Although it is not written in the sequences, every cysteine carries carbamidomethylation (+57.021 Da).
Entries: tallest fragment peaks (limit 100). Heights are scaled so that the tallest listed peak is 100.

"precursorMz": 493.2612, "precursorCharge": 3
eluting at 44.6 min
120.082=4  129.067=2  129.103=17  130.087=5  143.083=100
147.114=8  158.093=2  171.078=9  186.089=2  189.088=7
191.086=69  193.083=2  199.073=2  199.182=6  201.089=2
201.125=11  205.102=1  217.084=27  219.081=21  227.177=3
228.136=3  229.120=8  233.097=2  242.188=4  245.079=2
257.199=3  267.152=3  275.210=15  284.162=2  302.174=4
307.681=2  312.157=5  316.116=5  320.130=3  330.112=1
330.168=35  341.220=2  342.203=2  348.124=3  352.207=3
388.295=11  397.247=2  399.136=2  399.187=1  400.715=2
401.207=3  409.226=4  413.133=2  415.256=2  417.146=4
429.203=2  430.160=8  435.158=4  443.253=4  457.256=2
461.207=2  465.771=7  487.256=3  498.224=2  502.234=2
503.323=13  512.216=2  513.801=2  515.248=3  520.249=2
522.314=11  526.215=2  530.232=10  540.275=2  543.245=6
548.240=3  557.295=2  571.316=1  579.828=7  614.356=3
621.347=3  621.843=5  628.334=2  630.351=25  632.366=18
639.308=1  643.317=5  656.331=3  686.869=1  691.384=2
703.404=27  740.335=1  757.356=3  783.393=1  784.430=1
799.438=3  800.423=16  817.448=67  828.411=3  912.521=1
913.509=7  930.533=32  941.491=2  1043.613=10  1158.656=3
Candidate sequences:
#1 SMTDLLNAEDIKK [99%]
Formula: C62H108N16O23S; Monoisotopic mass: 1476.7494 Da; Matched intensity: 78%; Bonds covered: 11 of 12; Source protein: Parvalbumin alpha (PVALB, P20472); Residues: 2-14; Precursor neutral mass: 1476.762 Da
Annotation:
- y1-H2O, 129.103
- y1-NH3, 130.087
- y1, 147.114
- internal NA-CO, 158.093
- internal NA, 186.089
- internal TD-CO, 189.088
- a2, 191.086
- internal TD-H2O, 199.073
- internal LL-CO, 199.182
- internal AE, 201.089
- internal DL-CO, 201.125
- internal MT-CO, 205.102
- internal TD, 217.084
- b2, 219.081
- internal LL, 227.177
- internal LN, 228.136
- internal DL, 229.120
- internal MT, 233.097
- internal IK, 242.188
- internal ED, 245.079
- y2-H2O, 257.199
- y2, 275.210
- y5-H2O++, 307.681
- internal TDL-H2O, 312.157
- internal AED, 316.116
- b3, 320.130
- internal MTD-H2O, 330.112
- internal TDL, 330.168
- internal LLN, 341.220
- internal DLL, 342.203
- internal MTD, 348.124
- y6++, 352.207
- y3, 388.295
- y7-NH3++, 400.715
- y7++, 409.226
- b4-H2O, 417.146
- internal AEDI, 429.203
- internal NAED, 430.160
- b4, 435.158
- internal TDLL, 443.253
- y8-NH3++, 457.256
- internal MTDL, 461.207
- y8++, 465.771
- p-H2O+++, 487.256
- y4, 503.323
- y9-NH3++, 513.801
- a5, 520.249
- y9++, 522.314
- b5-H2O, 530.232
- b5, 548.240
- y10-NH3++, 571.316
- y10++, 579.828
- y5-H2O, 614.356
- y11-H2O++, 621.347
- y11-NH3++, 621.843
- y11++, 630.351
- y5, 632.366
- b6-H2O, 643.317
- y12-H2O++, 686.869
- y6, 703.404
- b7-H2O, 757.356
- y7-H2O, 799.438
- y7-NH3, 800.423
- y7, 817.448
- y8-H2O, 912.521
- y8-NH3, 913.509
- y8, 930.533
- y9, 1043.613
- y10, 1158.656

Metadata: Species: Homo sapiens. Digest: trypsin. How were the ions fragmented? By HCD.